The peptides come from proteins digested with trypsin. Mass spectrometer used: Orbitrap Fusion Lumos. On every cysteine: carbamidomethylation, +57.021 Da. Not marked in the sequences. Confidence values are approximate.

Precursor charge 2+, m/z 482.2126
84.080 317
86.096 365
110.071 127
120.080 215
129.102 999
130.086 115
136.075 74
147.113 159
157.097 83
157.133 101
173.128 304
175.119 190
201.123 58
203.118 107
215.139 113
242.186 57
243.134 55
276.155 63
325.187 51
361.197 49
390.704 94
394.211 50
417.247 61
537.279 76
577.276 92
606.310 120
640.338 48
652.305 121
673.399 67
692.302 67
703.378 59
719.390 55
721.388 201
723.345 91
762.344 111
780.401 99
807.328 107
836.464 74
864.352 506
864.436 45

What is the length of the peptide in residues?
It contains 8 residues.

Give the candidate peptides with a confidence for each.
VGDDECIR
Confidence: 99%

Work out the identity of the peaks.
[(175.119, "y1"), (577.276, "y4"), (692.302, "y5"), (807.328, "y6"), (864.352, "y7"), (157.097, "b2"), (129.102, "a2"), (86.096, "L/I immonium")]

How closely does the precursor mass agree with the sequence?
The expected m/z is 482.2136, making the error -2.2 ppm.

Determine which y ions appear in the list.
y1, y4, y5, y6 and y7.

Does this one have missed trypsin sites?
None.

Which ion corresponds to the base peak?
For m/z 129.102, the assignment is a2: the first 2 residues (VG), charge 1+, minus CO.